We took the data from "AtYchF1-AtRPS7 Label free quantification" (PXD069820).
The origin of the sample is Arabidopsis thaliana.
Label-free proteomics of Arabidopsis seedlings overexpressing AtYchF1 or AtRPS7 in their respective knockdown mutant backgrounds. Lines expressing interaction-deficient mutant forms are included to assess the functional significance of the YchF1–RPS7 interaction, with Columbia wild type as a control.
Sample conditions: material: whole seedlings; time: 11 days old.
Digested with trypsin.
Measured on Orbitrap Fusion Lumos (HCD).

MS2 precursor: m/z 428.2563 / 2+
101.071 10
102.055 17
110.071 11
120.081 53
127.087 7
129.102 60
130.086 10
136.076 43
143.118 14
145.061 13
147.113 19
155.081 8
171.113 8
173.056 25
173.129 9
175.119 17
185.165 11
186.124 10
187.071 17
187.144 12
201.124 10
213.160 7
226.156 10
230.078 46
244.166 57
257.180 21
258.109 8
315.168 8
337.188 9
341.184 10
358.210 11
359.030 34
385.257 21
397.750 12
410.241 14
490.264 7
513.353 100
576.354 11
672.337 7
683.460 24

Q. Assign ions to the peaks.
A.
m/z 147.11: y1 +K
m/z 513.35: y4 +PLR
m/z 257.18: y4^2+
m/z 683.46: y6 +GL
m/z 173.06: b1 +[Carbamyl]-E
m/z 230.08: b2 +G
m/z 129.10: y1-H2O
m/z 130.09: y1-NH3
m/z 145.06: a1
m/z 315.17: a3
m/z 102.06: Imm-E

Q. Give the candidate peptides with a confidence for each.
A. {"[Carbamyl]-EGLPLRK": 0.90}